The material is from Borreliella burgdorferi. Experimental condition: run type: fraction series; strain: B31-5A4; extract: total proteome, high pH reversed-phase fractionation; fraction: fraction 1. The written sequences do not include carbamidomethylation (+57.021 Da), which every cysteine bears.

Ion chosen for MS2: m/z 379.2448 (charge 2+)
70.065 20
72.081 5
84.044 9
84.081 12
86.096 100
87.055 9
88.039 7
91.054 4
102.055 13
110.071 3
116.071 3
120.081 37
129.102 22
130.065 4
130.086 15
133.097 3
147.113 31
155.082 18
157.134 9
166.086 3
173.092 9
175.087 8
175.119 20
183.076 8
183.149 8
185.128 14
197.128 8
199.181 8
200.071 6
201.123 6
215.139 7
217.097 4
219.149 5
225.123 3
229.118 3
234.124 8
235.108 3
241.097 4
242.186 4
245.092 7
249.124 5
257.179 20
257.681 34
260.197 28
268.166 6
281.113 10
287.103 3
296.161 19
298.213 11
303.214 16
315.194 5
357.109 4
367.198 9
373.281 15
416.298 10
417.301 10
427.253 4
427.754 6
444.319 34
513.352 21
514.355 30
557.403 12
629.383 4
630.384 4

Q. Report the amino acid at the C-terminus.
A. The residue is lysine (K).

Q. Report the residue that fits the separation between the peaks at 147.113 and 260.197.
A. Spacing 113.084 -> leucine or isoleucine (L/I), residue mass 113.084.

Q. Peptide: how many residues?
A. Number of residues: 7.

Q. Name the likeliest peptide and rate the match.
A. (+42.01)-ASLALIK - firm, 99%

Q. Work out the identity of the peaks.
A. 86.096 -> imm L/I, 444.319 -> y4, 147.113 -> y1, 260.197 -> y2, 129.102 -> y1-H2O, 296.161 -> b3-H2O, 373.281 -> y3, 130.086 -> y1-NH3, 84.081 -> imm K-NH3, 557.403 -> y5, 298.213 -> int LAL, 173.092 -> a2, 367.198 -> b4-H2O, 183.076 -> b2-H2O, 242.186 -> y2-H2O

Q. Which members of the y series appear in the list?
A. y1, y2, y3, y4 and y5.

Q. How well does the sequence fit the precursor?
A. Against the calculated m/z of 379.2445, the error is +0.7 ppm.

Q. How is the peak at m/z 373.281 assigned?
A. That peak, m/z 373.281, is y3: the last 3 residues (LIK), charge 1+.